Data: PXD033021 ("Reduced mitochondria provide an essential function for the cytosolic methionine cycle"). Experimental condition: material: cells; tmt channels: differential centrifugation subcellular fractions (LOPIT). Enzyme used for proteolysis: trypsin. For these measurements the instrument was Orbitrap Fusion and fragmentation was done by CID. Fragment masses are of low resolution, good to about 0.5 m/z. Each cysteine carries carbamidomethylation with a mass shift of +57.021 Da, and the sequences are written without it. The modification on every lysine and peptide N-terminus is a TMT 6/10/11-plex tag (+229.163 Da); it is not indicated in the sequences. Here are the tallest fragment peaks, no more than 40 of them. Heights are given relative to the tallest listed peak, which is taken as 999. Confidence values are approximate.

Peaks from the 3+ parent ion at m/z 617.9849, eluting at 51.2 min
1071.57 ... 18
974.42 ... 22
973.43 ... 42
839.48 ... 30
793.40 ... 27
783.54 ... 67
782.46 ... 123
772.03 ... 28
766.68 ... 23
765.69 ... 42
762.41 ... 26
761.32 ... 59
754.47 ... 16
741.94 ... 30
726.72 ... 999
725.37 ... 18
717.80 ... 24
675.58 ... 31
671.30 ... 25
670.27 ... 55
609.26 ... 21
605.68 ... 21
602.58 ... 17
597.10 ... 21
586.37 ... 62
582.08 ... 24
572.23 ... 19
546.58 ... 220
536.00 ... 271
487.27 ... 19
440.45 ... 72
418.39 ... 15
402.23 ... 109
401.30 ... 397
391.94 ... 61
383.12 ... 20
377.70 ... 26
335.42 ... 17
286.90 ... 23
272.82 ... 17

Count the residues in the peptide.
15 residues in total.

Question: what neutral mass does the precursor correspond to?
1850.933 Da. Working: subtract the proton mass 1.00728 from the m/z, then multiply by 3.

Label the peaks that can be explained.
y3	401.30
y7	761.32
y9	973.43
y10^2	536.00
b5	782.46
b5^2	391.94
b6^2	440.45
b8^2	546.58
b9^2	582.08
b12^2	726.72
b14^2	839.48
y3-H2O	383.12
y3 iso1	402.23
y7 iso1	762.41
b5 iso1	783.54
y9 iso1	974.42

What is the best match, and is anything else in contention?
RGEPLPPDASSDPER (0.99)

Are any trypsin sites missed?
Count: 1. Location: after R1.